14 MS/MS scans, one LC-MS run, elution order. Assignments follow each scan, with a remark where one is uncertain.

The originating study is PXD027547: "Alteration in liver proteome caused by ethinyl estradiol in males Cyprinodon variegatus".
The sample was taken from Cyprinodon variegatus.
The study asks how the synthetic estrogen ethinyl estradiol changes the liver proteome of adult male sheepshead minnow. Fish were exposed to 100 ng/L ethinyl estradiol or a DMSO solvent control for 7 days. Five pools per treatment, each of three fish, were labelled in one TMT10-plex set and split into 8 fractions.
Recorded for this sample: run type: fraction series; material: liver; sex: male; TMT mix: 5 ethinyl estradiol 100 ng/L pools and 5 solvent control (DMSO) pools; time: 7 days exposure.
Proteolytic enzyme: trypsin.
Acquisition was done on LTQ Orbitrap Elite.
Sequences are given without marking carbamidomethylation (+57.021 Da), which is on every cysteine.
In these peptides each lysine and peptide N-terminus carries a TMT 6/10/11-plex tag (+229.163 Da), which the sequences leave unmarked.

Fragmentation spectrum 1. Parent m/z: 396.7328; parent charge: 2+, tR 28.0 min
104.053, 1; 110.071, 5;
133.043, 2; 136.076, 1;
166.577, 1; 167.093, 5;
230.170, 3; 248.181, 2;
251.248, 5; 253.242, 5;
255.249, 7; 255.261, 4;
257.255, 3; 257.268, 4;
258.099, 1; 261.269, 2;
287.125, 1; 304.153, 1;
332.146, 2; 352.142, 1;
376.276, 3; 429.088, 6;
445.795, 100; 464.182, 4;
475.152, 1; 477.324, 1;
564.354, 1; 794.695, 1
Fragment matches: nothing assigned
Suggested sequence: unknown

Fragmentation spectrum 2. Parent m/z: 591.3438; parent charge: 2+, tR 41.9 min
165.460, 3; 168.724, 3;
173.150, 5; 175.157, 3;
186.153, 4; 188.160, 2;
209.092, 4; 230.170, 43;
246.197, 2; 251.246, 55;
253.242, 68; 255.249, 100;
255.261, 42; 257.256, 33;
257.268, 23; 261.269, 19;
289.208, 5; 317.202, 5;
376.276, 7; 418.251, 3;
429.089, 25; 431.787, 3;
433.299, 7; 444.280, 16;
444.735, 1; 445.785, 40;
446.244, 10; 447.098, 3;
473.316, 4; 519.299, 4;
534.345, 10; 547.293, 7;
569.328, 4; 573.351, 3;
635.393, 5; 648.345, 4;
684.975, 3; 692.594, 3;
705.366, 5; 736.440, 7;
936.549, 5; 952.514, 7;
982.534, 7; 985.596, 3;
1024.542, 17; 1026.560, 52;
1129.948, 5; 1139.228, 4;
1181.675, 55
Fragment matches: 376.28 (y1+ +K), 534.35 (y3+ +GT), 635.39 (y4+ +T), 736.44 (y5+ +T), 446.24 (b2+ +ES), 547.29 (b3+ +T), 648.35 (b4+ +T), 705.37 (b5+ +G), 418.25 (a2+), 519.30 (a3+), 1181.68 (precursor+), 230.17 (cleaved tag)
Suggested sequence: ESTTGTK
Confidence: low
Alternatives: SETTGTK - very low

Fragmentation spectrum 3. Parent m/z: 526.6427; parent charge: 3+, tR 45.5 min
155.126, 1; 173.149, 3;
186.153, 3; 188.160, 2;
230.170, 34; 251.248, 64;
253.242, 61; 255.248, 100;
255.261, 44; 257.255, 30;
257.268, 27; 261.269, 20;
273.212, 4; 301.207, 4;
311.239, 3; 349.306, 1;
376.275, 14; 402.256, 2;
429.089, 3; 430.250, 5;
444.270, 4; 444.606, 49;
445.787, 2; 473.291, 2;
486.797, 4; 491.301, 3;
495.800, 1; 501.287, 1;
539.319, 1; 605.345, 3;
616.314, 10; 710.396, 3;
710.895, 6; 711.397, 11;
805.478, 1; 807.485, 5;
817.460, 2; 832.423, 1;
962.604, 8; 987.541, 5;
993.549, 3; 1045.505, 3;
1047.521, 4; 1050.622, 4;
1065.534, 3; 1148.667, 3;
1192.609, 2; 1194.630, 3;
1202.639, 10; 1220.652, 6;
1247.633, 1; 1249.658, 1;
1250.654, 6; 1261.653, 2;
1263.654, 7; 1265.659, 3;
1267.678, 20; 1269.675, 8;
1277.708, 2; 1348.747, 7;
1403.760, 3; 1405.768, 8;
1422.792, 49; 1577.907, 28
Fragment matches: 376.28 (y1+ +K), 491.30 (y2+ +D), 605.35 (y3+ +N), 962.60 (y4+ +K), 539.32 (y5++ +D), 1148.67 (y6+ +A), 1277.71 (y7+ +E), 301.21 (b1+ +A), 430.25 (b2+ +E), 501.29 (b3+ +A), 616.31 (b4+ +D), 1202.64 (b7+ +KND), 273.21 (a1+), 402.26 (a2+), 473.29 (a3+), 1577.91 (precursor+), 230.17 (cleaved tag)
Suggested sequence: AEADKNDK
Confidence: fairly high

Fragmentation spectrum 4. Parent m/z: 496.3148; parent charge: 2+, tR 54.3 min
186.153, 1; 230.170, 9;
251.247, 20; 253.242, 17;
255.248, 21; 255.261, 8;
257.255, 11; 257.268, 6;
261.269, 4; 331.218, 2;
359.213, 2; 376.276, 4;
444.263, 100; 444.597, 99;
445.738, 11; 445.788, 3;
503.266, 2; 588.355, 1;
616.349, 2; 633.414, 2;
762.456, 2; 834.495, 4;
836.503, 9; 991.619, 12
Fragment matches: nothing assigned
Suggested sequence: no confident match

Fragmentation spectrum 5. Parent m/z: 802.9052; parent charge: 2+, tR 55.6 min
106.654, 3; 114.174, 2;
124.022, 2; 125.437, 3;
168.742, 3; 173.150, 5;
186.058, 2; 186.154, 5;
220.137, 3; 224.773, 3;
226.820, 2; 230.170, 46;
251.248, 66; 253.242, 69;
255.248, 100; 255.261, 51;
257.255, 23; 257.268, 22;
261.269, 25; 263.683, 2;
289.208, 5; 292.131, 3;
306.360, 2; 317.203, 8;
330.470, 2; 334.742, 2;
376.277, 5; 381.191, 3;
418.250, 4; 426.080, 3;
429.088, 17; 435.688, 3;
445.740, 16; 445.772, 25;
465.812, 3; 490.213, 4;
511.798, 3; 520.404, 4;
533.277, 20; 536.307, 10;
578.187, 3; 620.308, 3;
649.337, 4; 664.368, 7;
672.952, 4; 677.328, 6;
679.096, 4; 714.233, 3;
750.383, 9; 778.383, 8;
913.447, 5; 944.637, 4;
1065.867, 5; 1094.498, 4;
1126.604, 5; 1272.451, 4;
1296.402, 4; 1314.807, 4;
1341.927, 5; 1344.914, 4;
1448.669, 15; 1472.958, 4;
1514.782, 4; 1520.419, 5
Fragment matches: 376.28 (y1+ +K), 536.31 (y2+ +C), 664.37 (y3+ +Q), 317.20 (b1+ +S), 418.25 (b2+ +T), 533.28 (b3+ +D), 620.31 (b4+ +S), 677.33 (b5+ +G), 778.38 (b6+ +T), 289.21 (a1+), 649.34 (a5+), 750.38 (a6+), 230.17 (cleaved tag)
Suggested sequence: STDSGTYQCK
Confidence: fairly high

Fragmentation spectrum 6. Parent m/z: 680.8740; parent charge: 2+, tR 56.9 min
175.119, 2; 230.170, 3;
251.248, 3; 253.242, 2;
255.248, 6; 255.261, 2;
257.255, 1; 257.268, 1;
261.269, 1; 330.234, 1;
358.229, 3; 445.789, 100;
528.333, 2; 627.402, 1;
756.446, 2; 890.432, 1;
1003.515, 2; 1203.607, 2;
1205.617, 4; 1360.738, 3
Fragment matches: 175.12 (y1+ +R), 890.43 (y8+), 1003.52 (y9+ +L), 358.23 (b1+ +Q), 528.33 (b3+ +LG), 627.40 (b4+ +V), 756.45 (b5+ +E), 330.23 (a1+), 1360.74 (precursor+), 230.17 (cleaved tag)
Suggested sequence: QLGVENTSQR
Confidence: fairly high

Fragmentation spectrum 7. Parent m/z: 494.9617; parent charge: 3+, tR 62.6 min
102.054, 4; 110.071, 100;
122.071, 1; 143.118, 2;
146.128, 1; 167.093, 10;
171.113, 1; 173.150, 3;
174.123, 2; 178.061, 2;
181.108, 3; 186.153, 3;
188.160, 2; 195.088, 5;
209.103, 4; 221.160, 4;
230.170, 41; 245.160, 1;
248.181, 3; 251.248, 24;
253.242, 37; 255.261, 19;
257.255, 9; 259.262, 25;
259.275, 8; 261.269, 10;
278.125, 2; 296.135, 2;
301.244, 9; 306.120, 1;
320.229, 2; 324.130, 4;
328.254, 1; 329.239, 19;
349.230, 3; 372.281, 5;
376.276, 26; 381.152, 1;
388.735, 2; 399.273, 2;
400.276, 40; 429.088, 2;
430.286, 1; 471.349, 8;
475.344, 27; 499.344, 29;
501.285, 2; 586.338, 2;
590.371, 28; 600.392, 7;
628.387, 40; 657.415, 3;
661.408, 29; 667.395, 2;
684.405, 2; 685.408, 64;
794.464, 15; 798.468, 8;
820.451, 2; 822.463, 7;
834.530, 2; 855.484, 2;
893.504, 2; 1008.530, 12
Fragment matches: 376.28 (y1+ +K), 475.34 (y2+ +V), 590.37 (y3+ +D), 661.41 (y4+ +A), 798.47 (y5+ +H), 855.48 (y6+ +G), 329.24 (b1+ +V), 400.28 (b2+ +A), 499.34 (b3+ +V), 628.39 (b4+ +E), 685.41 (b5+ +G), 822.46 (b6+ +H), 893.50 (b7+ +A), 1008.53 (b8+ +D), 667.40 (b5-H2O+), 301.24 (a1+), 372.28 (a2+), 471.35 (a3+), 600.39 (a4+), 657.42 (a5+), 143.12 (int(AV-CO)), 167.09 (int(GH-CO)), 171.11 (int(AV)), 181.11 (int(HA-CO)), 195.09 (int(GH)), 209.10 (int(HA)), 306.12 (int(EGH-H2O)), 324.13 (int(EGH)), 381.15 (int(GHAD)), 102.05 (imm(E)), 110.07 (imm(H)), 230.17 (cleaved tag)
Suggested sequence: VAVEGHADVK
Confidence: high

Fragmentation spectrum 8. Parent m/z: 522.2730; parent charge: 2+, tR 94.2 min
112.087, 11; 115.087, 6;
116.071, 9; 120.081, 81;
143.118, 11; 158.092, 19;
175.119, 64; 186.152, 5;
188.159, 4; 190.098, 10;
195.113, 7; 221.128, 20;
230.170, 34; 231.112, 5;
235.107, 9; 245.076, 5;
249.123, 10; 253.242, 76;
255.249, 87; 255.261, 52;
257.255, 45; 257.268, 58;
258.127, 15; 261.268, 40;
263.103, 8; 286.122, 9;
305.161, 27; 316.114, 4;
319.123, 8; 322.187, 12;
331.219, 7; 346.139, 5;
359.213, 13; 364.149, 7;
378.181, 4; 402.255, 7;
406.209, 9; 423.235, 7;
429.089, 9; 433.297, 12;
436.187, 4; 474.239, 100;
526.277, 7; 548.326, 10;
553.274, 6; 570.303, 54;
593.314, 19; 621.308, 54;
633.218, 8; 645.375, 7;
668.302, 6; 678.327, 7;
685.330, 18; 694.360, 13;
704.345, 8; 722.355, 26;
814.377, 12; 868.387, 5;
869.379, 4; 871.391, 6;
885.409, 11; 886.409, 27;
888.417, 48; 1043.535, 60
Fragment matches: 175.12 (y1+ +R), 570.30 (y6+), 359.21 (b1+ +E), 474.24 (b2+ +D), 685.33 (b5+ +GPG), 158.09 (y1-NH3+), 553.27 (y6-NH3+), 668.30 (y7-NH3+), 331.22 (a1+), 1043.54 (precursor+), 112.09 (imm(R-NH3)), 230.17 (cleaved tag)
Suggested sequence: EDGPGPSR
Confidence: low

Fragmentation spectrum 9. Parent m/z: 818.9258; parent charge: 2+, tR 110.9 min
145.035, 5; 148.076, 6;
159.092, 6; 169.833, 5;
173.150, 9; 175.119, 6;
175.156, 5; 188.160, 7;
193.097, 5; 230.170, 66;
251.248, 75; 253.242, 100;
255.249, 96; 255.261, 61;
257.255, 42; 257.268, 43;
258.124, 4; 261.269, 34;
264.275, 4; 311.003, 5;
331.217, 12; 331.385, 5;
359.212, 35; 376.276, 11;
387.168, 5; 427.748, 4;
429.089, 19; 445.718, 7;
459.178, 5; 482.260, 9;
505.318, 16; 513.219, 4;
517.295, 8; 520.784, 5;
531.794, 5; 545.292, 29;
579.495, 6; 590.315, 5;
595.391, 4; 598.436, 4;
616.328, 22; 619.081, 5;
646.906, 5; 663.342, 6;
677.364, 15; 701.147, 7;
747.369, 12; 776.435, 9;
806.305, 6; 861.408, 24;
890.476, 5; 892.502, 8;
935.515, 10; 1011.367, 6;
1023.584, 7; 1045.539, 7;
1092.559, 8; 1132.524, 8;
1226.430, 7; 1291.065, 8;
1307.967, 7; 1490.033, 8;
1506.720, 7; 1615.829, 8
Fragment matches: 376.28 (y1+ +K), 505.32 (y2+ +E), 677.36 (y4+ +GD), 776.44 (y5+ +V), 890.48 (y6+ +N), 1092.56 (y8+ +AM), 359.21 (b1+ +E), 545.29 (b2+ +W), 616.33 (b3+ +A), 747.37 (b4+ +M), 861.41 (b5+ +N), 1132.52 (b8+ +VGD), 331.22 (a1+), 517.30 (a2+), 159.09 (imm(W)), 230.17 (cleaved tag)
Suggested sequence: EWAMNVGDEK
Confidence: high

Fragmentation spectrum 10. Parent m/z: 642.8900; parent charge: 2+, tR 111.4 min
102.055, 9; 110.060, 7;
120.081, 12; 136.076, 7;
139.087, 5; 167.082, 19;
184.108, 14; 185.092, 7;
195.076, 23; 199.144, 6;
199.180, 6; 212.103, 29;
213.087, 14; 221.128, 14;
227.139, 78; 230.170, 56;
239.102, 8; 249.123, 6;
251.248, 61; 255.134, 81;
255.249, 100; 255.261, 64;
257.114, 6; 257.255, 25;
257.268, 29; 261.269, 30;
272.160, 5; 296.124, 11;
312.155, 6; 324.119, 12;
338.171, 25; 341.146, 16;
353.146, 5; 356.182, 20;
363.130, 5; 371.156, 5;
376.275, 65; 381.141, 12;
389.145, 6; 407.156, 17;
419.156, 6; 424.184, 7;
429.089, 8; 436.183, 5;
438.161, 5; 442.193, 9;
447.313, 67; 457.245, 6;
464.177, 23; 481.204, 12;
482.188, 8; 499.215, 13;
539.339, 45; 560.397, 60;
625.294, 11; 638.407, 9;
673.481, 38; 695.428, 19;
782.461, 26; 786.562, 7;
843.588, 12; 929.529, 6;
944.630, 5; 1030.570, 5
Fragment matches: nothing assigned
Suggested sequence: unidentified

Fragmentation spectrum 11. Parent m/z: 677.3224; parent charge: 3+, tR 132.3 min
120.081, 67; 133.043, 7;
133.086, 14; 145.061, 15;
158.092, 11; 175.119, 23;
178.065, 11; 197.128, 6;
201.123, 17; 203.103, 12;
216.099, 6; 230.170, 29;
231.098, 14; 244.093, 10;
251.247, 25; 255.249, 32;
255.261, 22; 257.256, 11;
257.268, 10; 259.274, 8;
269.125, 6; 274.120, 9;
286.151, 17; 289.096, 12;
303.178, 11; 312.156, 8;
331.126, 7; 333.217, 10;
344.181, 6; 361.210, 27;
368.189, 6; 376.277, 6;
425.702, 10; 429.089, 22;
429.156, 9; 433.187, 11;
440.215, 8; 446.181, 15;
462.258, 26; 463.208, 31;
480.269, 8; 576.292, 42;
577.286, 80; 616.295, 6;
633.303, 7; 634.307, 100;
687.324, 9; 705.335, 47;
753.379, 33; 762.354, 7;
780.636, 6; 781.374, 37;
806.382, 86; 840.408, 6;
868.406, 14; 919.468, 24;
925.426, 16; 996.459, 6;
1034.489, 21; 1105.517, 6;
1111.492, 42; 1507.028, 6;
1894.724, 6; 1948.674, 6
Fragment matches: nothing assigned
Suggested sequence: unknown

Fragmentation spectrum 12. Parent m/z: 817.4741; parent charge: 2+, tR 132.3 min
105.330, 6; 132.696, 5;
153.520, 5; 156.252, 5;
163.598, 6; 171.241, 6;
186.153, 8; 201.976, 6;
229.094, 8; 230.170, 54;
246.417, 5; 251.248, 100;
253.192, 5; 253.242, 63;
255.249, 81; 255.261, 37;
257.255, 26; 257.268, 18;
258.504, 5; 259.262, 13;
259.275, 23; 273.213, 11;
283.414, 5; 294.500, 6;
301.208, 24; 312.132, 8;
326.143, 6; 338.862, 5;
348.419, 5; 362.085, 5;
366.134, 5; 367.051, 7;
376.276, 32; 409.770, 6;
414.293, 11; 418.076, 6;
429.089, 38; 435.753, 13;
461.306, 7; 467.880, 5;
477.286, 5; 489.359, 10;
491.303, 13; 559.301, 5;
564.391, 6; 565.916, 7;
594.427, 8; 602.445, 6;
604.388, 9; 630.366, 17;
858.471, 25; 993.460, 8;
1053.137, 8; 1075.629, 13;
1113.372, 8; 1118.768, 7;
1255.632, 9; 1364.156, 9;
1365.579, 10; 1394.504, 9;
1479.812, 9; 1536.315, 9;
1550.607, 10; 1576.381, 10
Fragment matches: 376.28 (y1+ +K), 491.30 (y2+ +D), 604.39 (y3+ +L), 301.21 (b1+ +A), 414.29 (b2+ +L), 630.37 (b4+ +SE), 858.47 (b6+ +LD), 273.21 (a1+), 230.17 (cleaved tag)
Suggested sequence: ALSELDATLDK
Confidence: fairly high

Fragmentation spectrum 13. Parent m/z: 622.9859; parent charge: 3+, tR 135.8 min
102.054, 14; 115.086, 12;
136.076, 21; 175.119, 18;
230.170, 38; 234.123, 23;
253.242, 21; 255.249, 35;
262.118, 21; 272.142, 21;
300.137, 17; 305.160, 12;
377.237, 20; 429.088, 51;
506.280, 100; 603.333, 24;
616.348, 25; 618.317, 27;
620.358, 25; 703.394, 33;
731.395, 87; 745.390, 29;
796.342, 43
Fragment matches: 175.12 (y1+ +R), 796.34 (y6+), 377.24 (b1+ +F), 506.28 (b2+ +E), 603.33 (b3+ +P), 731.40 (b4+ +Q), 305.16 (y2-NH3+), 703.39 (a4+), 102.05 (imm(E)), 230.17 (cleaved tag)
Suggested sequence: FEPQINIEESEFR
Confidence: fairly high

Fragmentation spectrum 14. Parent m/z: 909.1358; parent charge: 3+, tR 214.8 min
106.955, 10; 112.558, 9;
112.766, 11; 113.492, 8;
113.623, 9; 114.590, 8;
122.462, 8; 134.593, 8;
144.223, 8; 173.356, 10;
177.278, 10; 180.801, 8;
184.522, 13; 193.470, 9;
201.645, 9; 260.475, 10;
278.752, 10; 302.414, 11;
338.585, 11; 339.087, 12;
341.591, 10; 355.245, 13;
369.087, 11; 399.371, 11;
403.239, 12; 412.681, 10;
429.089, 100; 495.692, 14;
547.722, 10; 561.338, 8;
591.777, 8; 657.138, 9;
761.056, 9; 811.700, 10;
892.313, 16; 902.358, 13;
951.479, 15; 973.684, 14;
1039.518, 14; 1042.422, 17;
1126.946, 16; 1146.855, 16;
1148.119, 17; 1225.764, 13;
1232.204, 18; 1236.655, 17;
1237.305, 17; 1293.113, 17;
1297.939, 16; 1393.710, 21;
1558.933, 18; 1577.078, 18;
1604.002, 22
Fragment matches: nothing assigned
Suggested sequence: none found